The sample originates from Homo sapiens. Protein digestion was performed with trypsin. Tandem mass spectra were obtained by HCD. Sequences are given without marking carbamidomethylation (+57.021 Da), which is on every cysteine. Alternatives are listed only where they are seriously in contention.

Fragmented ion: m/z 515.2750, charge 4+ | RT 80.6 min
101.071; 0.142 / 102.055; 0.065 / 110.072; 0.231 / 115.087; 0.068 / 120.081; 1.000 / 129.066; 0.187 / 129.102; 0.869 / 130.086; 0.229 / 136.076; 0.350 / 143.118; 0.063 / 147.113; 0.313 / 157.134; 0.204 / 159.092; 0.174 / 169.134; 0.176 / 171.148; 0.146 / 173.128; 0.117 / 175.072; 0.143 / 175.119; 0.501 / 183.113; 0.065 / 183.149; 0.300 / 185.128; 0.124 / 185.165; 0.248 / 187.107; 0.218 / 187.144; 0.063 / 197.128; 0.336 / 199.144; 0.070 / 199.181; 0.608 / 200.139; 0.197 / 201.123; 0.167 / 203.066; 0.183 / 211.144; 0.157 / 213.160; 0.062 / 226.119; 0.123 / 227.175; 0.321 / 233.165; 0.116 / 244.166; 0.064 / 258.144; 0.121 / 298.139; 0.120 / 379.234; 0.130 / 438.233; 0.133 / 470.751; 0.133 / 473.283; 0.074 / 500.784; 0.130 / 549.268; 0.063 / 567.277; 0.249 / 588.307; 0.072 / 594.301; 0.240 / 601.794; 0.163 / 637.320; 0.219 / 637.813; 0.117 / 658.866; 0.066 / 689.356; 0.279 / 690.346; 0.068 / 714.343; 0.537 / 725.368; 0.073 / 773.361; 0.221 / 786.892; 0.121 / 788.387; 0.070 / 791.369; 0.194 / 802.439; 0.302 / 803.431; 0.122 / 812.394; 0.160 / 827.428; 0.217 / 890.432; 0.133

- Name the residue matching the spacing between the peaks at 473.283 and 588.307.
  The observed gap, 115.024, agrees with the residue mass of aspartate (D), 115.027.

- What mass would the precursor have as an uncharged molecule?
  First m/z − 1.00728, then × 4: 2057.071 Da.

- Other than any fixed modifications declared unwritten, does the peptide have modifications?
  No reportable modification.

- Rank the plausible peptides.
  PLFKDLAAFDKSHDQAVR
P(correct): 99%

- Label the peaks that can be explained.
  101.071 [imm. Q], 110.072 [imm. H], 120.081 [imm. F], 175.119 [y1], 183.149 [a2], 211.144 [b2], 470.751 [y8++], 473.283 [y4], 588.307 [y5], 601.794 [y10++], 637.320 [y11++], 725.368 [y6], 786.892 [y14++], 812.394 [y7]